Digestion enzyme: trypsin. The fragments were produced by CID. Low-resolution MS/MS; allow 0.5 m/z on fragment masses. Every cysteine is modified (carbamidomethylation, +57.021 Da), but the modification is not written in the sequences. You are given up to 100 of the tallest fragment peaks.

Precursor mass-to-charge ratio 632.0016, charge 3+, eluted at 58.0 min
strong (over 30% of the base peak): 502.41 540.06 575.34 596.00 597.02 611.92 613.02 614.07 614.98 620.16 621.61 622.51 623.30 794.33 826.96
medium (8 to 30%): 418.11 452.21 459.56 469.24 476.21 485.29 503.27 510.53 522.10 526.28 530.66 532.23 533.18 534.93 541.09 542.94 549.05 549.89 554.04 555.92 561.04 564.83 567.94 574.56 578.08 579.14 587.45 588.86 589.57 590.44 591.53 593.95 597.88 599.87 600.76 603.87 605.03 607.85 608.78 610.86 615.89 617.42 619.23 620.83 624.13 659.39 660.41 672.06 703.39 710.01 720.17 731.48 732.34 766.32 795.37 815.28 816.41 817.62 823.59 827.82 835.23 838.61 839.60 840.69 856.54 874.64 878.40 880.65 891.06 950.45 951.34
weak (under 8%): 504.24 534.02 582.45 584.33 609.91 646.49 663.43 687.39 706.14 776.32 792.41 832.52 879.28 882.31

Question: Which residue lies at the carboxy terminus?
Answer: Lysine (K)

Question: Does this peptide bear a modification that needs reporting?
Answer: No modifications to list.

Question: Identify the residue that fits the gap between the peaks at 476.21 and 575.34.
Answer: Observed 99.13, residue mass 99.07, matched to valine (V).

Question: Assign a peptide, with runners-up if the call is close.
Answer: LQETLHDLQLQVEEAK
How sure: 98%
Other candidates: none

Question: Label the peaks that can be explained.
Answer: 476.21: y4, 540.06: b9^2, 575.34: y5, 646.49: y11-18^2, 660.41: b11^2, 703.39: y6, 710.01: b12^2, 826.96: y14^2, 874.64: b15^2, 891.06: y15^2, 950.45: b8

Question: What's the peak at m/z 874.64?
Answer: At m/z 874.64: b15^2, corresponding to the first 15 residues (LQETLHDLQLQVEEA), charge 2+.